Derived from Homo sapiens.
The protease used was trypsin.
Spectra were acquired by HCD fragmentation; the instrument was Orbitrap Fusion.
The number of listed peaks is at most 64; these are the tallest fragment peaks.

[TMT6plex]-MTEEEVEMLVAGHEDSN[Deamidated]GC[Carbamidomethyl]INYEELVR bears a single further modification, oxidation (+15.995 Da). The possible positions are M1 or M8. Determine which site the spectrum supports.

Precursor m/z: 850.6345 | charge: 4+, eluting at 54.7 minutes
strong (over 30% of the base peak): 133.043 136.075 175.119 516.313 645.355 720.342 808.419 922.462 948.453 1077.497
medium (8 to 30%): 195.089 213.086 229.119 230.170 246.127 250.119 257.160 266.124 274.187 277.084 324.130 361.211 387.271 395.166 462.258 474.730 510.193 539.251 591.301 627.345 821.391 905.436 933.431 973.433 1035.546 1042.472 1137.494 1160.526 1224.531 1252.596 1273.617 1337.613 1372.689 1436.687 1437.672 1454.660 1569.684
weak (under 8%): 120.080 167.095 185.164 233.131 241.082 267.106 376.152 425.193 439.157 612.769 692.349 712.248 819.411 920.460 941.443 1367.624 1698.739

Modified at M8: [TMT6plex]-MTEEEVEM[Oxidation]LVAGHEDSN[Deamidated]GC[Carbamidomethyl]INYEELVR. b4+ at 720.342, b6+ at 948.453 and b7+ at 1077.497 can be matched with the modification on M8, but not with it on M1.

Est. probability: 98%
Ion assignments: 922.46 [y7+] | 175.12 [y1+] | 808.42 [y6+] | 645.36 [y5+] | 948.45 [b6+] | 720.34 [b4+] | 1077.50 [b7+] | 516.31 [y4+] | 136.08 [imm. Y] | 133.04 [imm. C(cam)] | 591.30 [b3+] | 905.44 [y7-NH3+] | 230.17 [intact tag] | 1035.55 [y8+] | 277.08 [internal-EM[Oxidation]] | 387.27 [y3+] | 1252.60 [y10+] | 1224.53 [b8+] | 195.09 [internal-GH] | 266.12 [internal-AGH] | 274.19 [y2+] | 1160.53 [b8-CH4SO+] | 361.21 [b1+] | 1337.61 [b9+] | 462.26 [b2+] | 1273.62 [b9-CH4SO+] | 1436.69 [b10+] | 1372.69 [b10-CH4SO+] | 395.17 [internal-AGHE] | 229.12 [internal-EV] | 257.16 [y2-NH3+] | 1454.66 [y12+] | 973.43 [b15++] | 627.35 [y5-H2O+] | 324.13 [internal-GHE] | 1569.68 [y13+] | 267.11 [internal-HE] | 1367.62 [y11+] | 920.46 [a6+] | 439.16 [internal-GHED] | 1698.74 [y14+] | 692.35 [a4+] | 376.15 [internal-VEM[Oxidation]]